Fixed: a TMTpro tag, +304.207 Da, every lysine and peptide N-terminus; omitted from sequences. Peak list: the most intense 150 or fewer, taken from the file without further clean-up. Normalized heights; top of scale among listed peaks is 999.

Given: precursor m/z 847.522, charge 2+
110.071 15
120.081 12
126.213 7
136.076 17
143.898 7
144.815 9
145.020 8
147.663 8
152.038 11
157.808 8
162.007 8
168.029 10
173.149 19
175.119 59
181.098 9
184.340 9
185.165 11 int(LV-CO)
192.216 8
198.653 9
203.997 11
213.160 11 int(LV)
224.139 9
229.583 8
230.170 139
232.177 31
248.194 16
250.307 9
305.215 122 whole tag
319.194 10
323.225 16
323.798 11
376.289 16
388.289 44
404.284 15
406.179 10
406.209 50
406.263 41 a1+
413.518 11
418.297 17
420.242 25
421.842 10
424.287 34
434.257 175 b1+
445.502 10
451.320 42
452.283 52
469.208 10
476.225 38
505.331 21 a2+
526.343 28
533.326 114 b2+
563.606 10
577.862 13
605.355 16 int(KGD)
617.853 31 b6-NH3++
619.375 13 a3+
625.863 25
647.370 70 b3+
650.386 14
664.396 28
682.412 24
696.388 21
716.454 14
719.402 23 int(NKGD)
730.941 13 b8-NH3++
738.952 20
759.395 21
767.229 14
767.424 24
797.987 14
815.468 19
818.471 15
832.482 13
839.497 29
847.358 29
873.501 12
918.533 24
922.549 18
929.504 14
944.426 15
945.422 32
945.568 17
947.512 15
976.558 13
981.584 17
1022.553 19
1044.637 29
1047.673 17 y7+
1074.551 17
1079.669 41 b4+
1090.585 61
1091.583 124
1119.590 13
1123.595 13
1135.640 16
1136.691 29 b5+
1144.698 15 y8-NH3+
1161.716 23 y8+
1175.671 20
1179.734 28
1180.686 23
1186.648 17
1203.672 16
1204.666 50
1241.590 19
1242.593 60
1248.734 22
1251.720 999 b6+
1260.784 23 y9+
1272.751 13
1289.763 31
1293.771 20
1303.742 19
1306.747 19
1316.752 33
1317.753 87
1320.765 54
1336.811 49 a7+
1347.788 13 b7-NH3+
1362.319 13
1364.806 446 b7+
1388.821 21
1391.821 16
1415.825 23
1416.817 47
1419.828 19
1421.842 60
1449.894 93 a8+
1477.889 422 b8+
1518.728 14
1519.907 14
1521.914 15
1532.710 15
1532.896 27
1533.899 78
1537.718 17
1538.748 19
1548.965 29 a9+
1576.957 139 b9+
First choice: EVNKGDILVV
ID confidence: 99%
Modifications: only the fixed ones
Formula: C64[13C]14H134N14[15N]4O22
Monoisotopic mass: 1693.0271 Da
Share of listed intensity explained: 53%
Protein: C-1-tetrahydrofolate synthase, cytoplasmic (Mthfd1, Q922D8)
Location: 205-214
Species: Mus musculus
Cleavage: one end was not made by the enzyme

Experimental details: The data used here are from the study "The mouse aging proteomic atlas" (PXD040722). Sampled organism(s): Mus musculus. Conditions of this sample: strain: C57BL/6J; genotype: wild type; mixed in run: ages 6, 15, 24 and 30 months. Digest: trypsin. The instrument in this experiment was Orbitrap Fusion Lumos.